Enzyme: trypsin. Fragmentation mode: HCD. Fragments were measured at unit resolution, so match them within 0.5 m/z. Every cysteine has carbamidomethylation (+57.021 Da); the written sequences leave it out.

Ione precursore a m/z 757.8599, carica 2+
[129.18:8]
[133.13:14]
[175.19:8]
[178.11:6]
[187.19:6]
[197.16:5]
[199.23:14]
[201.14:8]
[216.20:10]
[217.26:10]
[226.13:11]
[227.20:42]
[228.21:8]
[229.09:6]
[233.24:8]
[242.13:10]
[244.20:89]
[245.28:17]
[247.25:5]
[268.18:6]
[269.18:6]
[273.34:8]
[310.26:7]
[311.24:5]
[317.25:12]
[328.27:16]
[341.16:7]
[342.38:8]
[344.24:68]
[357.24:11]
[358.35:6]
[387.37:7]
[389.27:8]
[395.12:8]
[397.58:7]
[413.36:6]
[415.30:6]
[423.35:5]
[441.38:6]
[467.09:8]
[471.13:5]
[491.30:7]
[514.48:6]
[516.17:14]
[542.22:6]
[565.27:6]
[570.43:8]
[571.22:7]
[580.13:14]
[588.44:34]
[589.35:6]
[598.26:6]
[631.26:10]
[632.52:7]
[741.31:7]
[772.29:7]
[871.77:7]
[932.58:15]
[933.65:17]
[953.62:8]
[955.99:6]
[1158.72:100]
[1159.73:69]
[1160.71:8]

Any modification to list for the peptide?
No reportable modification.

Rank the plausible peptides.
DQIPEWDDELVR, confident

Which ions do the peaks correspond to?
175.19 y1 | 216.20 a2 | 226.13 b2-H2O | 227.20 b2-NH3 | 244.20 b2 | 357.24 b3 | 387.37 y3 | 516.17 y4 | 565.27 b5-H2O | 580.13 y9(2+) | 631.26 y5 | 932.58 y7 | 1158.72 y9 | 1159.73 y9 M+1

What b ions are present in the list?
b2 and b3.

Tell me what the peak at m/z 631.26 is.
The m/z 631.26 peak is y5, meaning the last 5 residues (DELVR), charge 1+.

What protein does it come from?
6-aminohexanoate-cyclic-dimer hydrolase (DR_0235, Q9RXS1), residues 147 to 158.